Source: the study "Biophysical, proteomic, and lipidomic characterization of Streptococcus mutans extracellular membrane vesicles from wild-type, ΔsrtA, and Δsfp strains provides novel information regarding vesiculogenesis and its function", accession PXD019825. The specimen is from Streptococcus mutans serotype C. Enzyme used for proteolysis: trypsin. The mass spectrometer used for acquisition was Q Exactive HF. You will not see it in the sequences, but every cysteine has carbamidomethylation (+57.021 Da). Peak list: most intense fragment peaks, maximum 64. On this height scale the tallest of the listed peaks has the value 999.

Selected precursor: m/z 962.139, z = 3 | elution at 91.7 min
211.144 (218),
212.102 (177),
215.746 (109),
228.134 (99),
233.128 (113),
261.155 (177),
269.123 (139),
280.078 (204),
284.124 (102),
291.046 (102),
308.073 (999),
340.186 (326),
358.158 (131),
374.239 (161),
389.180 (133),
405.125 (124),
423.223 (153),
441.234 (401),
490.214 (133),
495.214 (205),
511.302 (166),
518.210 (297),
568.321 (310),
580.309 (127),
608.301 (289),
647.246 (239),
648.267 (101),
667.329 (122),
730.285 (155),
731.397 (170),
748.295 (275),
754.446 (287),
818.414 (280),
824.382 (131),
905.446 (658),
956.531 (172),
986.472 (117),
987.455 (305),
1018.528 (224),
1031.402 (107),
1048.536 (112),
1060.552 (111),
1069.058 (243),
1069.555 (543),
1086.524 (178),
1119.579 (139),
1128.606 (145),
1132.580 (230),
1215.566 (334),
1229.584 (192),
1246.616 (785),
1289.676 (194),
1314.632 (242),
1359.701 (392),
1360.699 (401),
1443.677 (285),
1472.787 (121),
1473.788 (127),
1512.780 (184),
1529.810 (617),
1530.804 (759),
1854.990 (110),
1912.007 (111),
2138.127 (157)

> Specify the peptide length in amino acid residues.
26 residues long.

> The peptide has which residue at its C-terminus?
Lysine, i.e. K.

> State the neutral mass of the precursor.
(m/z − 1.00728) × 3 = 2883.395 Da.

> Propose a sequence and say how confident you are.
M(+15.99)CPIETPEGPNIGLINNLSSYGHLNK
Est. probability: 99%

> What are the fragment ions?
ion	m/z
PI internal	211.144
PN internal	212.102
NI internal	228.134
y2	261.155
GPN internal	269.123
a2	280.078
PEG internal	284.124
b2	308.073
PIE internal	340.186
y3	374.239
b3	405.125
PIET internal	441.234
a4	490.214
y4	511.302
b4	518.210
y5	568.321
PEGPNI internal	608.301
b5	647.246
PIETPE internal	667.329
b6-H2O	730.285
b6	748.295
y7	818.414
y8	905.446
y9	1018.528
y20-NH3^2	1060.552
y20^2	1069.058
y20^2+i	1069.555
y21^2	1119.579
y10	1132.580
y11-NH3	1229.584
y11	1246.616
y12	1359.701
y12+i	1360.699
y13	1472.787
y13+i	1473.788
y14-NH3	1512.780
y14	1529.810
y14+i	1530.804

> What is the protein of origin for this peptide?
DNA-directed RNA polymerase subunit beta (rpoB, Q8DS46), residues 518 to 543.

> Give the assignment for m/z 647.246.
m/z 647.246 is b5: the first 5 residues (MCPIE), charge 1+.

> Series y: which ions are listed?
y2, y3, y4, y5, y7, y8, y9, y10, y11, y12, y13, y14, y20 and y21.